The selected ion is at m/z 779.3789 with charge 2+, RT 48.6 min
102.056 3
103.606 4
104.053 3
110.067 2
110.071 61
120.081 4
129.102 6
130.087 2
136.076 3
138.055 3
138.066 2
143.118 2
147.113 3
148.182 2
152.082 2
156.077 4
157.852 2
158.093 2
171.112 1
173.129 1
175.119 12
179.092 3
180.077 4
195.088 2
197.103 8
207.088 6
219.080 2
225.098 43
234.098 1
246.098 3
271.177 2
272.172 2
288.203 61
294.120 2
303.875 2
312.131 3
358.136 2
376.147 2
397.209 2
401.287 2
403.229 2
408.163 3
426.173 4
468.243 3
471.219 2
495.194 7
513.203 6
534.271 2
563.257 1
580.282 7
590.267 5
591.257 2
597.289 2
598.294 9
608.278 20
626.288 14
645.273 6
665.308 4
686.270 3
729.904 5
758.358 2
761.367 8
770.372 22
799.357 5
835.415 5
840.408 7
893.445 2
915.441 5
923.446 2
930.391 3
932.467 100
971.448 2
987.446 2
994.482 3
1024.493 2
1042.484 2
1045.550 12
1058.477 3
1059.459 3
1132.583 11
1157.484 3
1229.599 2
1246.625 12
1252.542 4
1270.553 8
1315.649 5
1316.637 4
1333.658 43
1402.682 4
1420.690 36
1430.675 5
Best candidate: HSSNSLPGLMMDLR
Estimated confidence: 99%
Modifications: none | Molecular formula: C64H108N20O21S2 | Theoretical neutral mass: 1556.7439 Da | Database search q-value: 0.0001 | Protein: Vacuolar protein sorting-associated protein 45 (VPS45, Q9NRW7) | Precursor neutral mass: 1556.743 Da
Fragment annotation:
y1	175.119
y2	288.203
y3	403.229
y4	534.271
y5	665.308
y7	835.415
y8	932.467
y9	1045.550
y10	1132.583
y11	1246.625
y12	1333.658
y13	1420.690
b2	225.098
b3	312.131
b4	426.173
b5	513.203
b6	626.288
b9	893.445
b10	1024.493
b12	1270.553
y1-NH3	158.093
y2-NH3	271.177
y6-NH3	761.367
y8-NH3	915.441
y11-NH3	1229.599
y12-H2O	1315.649
y12-NH3	1316.637
y13-H2O	1402.682
b2-H2O	207.088
b3-H2O	294.120
b4-H2O	408.163
b5-H2O	495.194
b6-H2O	608.278
b12-H2O	1252.542
a2	197.103
a6	598.294
parent-H2O^2	770.372
internal GL-CO	143.118
internal GL	171.112
internal SSNS	376.147
internal PGLMMD	645.273
imm M	104.053
imm H	110.071

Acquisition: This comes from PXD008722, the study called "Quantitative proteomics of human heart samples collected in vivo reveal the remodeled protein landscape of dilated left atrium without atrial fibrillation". The specimen is from Homo sapiens. Sample details: material: right atrium biopsy; clinical group: mitral valve regurgitation; fraction: 3. The peptides come from proteins digested with trypsin. How were the spectra acquired? On Q Exactive, using HCD.